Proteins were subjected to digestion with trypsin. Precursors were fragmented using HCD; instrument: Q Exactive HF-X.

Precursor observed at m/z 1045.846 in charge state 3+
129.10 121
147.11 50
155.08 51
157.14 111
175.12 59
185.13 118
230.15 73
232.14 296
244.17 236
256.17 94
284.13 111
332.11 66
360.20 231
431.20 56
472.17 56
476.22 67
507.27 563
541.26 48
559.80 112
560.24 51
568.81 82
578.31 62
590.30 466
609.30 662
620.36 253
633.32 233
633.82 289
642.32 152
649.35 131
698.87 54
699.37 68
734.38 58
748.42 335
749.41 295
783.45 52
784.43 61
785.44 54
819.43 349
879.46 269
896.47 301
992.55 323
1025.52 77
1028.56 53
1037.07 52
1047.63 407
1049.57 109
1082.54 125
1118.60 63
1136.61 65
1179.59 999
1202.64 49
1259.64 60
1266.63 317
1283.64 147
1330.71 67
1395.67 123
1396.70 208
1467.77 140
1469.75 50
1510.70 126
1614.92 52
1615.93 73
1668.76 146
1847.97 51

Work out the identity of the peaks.
1179.59	y10
507.27	y4
590.30	y10++
748.42	b9
992.55	b11
1266.63	y11
896.47	y7
232.14	y2
749.41	y6
633.82	y11++
879.46	b10
620.36	y5
633.32	b14-H2O++
360.20	y3
642.32	b14++
1283.64	b14
1668.76	y15
1467.77	b16
649.35	b8
1510.70	y13
1082.54	y9
1395.67	y12
185.13	b2
559.80	b13-H2O++
284.13	PGE internal
157.14	a2
1049.57	b12
256.17	b3
568.81	b13++
1025.52	y8
699.37	b15++ isotope
332.11	DES internal
1136.61	b13
1118.60	b13-H2O
578.31	b7
175.12	y1
734.38	b16++
698.87	b15++
560.24	PGEFE internal
155.08	PG internal

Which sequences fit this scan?
AIAAGGHAVMLGSM[Oxidation]LAGTDESPGEFEIFQGR, probability 0.99